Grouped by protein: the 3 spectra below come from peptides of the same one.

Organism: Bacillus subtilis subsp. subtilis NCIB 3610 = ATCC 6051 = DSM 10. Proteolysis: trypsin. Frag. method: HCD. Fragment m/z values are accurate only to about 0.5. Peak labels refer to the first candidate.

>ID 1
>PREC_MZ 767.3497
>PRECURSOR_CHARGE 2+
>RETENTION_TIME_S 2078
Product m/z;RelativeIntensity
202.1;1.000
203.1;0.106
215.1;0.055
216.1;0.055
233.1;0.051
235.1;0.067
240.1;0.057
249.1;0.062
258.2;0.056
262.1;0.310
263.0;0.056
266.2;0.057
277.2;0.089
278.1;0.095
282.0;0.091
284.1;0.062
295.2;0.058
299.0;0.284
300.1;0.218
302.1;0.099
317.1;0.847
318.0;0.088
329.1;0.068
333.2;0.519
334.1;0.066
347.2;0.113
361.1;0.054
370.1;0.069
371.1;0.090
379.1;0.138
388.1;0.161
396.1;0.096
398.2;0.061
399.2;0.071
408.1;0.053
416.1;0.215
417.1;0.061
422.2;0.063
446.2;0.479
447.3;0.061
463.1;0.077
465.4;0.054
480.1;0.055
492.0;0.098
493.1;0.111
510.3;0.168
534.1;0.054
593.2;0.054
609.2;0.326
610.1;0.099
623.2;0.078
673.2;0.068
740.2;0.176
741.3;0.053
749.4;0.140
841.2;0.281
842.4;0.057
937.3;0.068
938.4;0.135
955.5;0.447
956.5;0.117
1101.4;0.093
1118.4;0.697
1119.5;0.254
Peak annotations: b2 at 202.1, y2 at 262.1, b3-H2O at 299.0, b3 at 317.1, y3 at 333.2, y6^2 at 371.1, a4 at 388.1, b4-H2O at 398.2, b4-NH3 at 399.2, b4 at 416.1, b4 isotope at 417.1, y4 at 446.2, y4 isotope at 447.3, y5 at 609.2, y5 isotope at 610.1, y6 at 740.2, y6 isotope at 741.3, y8-H2O at 937.3, y8-NH3 at 938.4, y8 at 955.5, y8 isotope at 956.5, y9-NH3 at 1101.4, y9 at 1118.4, y9 isotope at 1119.5
Top candidate: NSDVYNTMYIADK
Reliability: confident

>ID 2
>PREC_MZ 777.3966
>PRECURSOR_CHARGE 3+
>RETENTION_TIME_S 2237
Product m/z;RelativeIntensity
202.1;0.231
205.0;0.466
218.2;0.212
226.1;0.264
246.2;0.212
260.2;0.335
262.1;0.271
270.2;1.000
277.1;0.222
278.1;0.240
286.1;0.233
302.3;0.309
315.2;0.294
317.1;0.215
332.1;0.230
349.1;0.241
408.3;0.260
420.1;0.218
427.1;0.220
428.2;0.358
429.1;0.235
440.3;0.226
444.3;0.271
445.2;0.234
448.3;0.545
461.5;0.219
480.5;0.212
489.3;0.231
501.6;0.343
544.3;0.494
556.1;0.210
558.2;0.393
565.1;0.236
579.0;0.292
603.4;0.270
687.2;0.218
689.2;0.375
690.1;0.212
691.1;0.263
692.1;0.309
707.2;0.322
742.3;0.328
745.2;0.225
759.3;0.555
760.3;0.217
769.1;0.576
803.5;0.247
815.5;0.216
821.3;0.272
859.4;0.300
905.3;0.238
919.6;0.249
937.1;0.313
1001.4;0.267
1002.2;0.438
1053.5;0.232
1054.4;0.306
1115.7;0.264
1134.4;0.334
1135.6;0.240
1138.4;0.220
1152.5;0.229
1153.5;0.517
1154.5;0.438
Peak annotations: b2-NH3 at 226.1, y2 at 260.2, a3 at 302.3, y7^2 at 408.3, b4-H2O at 427.1, y4 or y9^2 at 501.6, b5 at 544.3, y5 at 558.2, y6 at 687.2, b6-H2O at 689.2, b6-H2O isotope at 690.1, b6 at 707.2, y7 at 815.5, b7 at 821.3, b8-NH3 at 905.3, y9 or y17^2 at 1001.4, b9 at 1053.5
Top candidate: KNSDVYNTMYIADKEGQIIK
Reliability: confident

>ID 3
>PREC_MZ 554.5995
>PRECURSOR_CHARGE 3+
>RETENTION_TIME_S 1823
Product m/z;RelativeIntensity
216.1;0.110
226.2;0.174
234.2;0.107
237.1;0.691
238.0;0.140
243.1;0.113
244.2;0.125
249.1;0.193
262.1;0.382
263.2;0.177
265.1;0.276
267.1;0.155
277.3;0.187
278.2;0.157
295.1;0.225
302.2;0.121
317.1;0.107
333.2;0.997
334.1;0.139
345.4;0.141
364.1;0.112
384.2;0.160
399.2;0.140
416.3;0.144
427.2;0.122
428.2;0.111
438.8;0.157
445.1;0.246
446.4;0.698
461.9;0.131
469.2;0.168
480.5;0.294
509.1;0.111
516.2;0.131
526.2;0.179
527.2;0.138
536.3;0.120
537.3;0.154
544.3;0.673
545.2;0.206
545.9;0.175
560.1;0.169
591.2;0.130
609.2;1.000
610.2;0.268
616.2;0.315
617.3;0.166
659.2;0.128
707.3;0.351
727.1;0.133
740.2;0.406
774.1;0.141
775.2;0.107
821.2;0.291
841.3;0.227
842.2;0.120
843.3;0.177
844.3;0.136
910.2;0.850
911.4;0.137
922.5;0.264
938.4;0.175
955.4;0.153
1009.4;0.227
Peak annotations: b2 at 243.1, y2 at 262.1, a3 at 302.2, y3 at 333.2, b4-H2O at 427.2, b4 at 445.1, y4 at 446.4, b8^2 at 461.9, b5-H2O at 526.2, b5 at 544.3, b5 isotope at 545.2, y5 or y10^2 at 609.2, b6 at 707.3, y6 at 740.2, b7 at 821.2, y7 at 841.3, y7 isotope at 842.2, b8 at 922.5, y8 at 955.4
Top candidate: KNSDVYNTMYIADK
Reliability: confident

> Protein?
2-oxoglutaramate amidase (mtnU, O31664).

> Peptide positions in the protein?
KNSDVYNTMYIADK (88-101), KNSDVYNTMYIADKEGQIIK (88-107), NSDVYNTMYIADK (89-101).

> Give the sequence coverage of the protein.
20 of its 259 residues (8%).